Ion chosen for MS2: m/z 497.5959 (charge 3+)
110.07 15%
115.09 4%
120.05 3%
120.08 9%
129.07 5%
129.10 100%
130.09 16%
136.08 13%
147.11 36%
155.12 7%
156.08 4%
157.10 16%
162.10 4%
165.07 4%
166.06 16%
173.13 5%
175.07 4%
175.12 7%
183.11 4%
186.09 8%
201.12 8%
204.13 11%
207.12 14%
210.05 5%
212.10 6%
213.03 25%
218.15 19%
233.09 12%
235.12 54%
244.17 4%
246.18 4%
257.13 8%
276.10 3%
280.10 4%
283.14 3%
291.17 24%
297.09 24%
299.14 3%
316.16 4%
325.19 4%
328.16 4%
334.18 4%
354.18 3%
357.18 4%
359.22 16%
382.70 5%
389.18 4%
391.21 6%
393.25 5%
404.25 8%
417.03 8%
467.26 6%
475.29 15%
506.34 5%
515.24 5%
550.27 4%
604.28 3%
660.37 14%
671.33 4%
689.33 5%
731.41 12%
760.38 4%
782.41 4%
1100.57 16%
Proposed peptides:
* GVPHPNSAAGQALSGK [0.99]
Chemical formula: C63H103N21O21
Error: +1.4 ppm
Intensity explained: 61%
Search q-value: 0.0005
Measured neutral mass: 1489.766 Da
Order not fixed by the main ion series: G1-V2, P3-H4, P5-S7, G10-Q11
Fragment ions: 129.10 = a2; 235.12 = int PH; 147.11 = y1; 291.17 = y3; 157.10 = b2; 1100.57 = y12; 130.09 = y1-NH3; 475.29 = y5; 110.07 = immonium H; 207.12 = int PH-CO; 660.37 = y7; 731.41 = y8; 204.13 = y2; 257.13 = int AGQ; 404.25 = y4; 201.12 = int LS; 186.09 = int GQ; 391.21 = b4; 212.10 = int PN; 689.33 = b7; 173.13 = int LS-CO; 129.07 = int AG; 671.33 = b7-H2O; 760.38 = b8; 183.11 = int LS-H2O; 604.28 = int PHPNSA; 299.14 = int PNS

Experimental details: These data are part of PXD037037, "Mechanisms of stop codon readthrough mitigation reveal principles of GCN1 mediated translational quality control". The study's record names Caenorhabditis elegans and Homo sapiens. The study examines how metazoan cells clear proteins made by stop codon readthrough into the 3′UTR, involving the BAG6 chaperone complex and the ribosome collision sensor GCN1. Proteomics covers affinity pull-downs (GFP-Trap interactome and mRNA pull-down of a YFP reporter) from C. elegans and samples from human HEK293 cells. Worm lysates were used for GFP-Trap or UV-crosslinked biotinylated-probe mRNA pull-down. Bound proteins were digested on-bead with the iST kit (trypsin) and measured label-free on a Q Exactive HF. Protease: trypsin. These are HCD spectra acquired on Q Exactive HF.